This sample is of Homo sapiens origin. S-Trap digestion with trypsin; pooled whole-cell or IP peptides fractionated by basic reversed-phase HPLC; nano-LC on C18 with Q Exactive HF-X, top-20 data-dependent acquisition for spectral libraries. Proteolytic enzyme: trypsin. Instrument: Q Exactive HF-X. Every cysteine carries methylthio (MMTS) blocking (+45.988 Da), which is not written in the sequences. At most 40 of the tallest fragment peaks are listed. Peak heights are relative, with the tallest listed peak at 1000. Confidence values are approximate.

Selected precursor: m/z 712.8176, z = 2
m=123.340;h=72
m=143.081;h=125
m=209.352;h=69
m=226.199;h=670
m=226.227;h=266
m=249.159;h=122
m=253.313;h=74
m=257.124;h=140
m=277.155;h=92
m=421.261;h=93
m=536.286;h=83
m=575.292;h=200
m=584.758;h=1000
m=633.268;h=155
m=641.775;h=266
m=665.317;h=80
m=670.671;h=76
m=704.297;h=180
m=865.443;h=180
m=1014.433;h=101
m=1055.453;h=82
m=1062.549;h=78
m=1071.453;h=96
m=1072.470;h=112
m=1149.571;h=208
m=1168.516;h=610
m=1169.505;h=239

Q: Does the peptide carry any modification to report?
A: No modification to report.

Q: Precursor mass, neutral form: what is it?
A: 1423.621 Da, calculated as (m/z − 1.00728) × 2.

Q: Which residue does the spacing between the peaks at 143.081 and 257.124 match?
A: The match is asparagine (N): gap 114.043, residue mass 114.043.

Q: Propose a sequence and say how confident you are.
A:
1. AANPGCSLEDFVR, probability 99%

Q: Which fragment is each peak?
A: 143.081 is b2+; 257.124 is b3+; 421.261 is y3+; 536.286 is y4+; 584.758 is y10++; 633.268 is y11-NH3++; 641.775 is y11++; 665.317 is y5+; 704.297 is parent-NH3++; 865.443 is y7+; 1014.433 is y8+; 1071.453 is y9+; 1168.516 is y10+

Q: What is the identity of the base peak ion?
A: The m/z 584.758 peak is y10++, meaning the last 10 residues (PGCSLEDFVR), charge 2+.

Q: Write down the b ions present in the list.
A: b2 and b3.